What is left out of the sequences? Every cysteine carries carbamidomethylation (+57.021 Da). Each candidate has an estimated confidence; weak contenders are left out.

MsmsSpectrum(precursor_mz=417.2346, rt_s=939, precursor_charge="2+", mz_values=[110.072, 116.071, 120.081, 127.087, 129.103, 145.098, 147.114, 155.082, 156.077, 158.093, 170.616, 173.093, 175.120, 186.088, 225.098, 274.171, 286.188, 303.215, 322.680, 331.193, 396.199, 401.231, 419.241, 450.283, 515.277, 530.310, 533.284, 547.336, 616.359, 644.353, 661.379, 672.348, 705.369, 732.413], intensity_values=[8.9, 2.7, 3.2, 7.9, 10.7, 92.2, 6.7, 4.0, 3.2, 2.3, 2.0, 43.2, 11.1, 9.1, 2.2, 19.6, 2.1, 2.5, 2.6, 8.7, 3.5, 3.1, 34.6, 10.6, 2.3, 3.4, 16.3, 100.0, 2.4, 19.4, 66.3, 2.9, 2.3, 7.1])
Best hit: TANPFRK
Estimated confidence: 99%
Runners-up: n/a
Molecular formula: C37H60N12O10 | Theoretical neutral mass: 832.4555 Da | Error: -1.1 ppm | Share of listed intensity explained: 81% | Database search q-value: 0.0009 | Observed mass: 832.455 Da | Termini: one end was not made by the enzyme | Order not fixed by the main ion series: none
What each peak is: y1 at 147.114 | y2 at 303.215 | y3 at 450.283 | y4 at 547.336 | y4++ at 274.171 | y5 at 661.379 | y5++ at 331.193 | y6 at 732.413 | b2 at 173.093 | y1-H2O at 129.103 | y2-NH3 at 286.188 | y4-NH3 at 530.310 | y5-NH3 at 644.353 | y5-NH3++ at 322.680 | b2-H2O at 155.082 | a2 at 145.098 | AN-CO internal at 158.093 | AN internal at 186.088 | PFR internal at 401.231 | NPFR internal at 515.277 | imm. F at 120.081

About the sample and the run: Organism(s): Homo sapiens. Conditions of this sample: material: sputum. The digest was prepared with trypsin. The instrument was Q Exactive HF.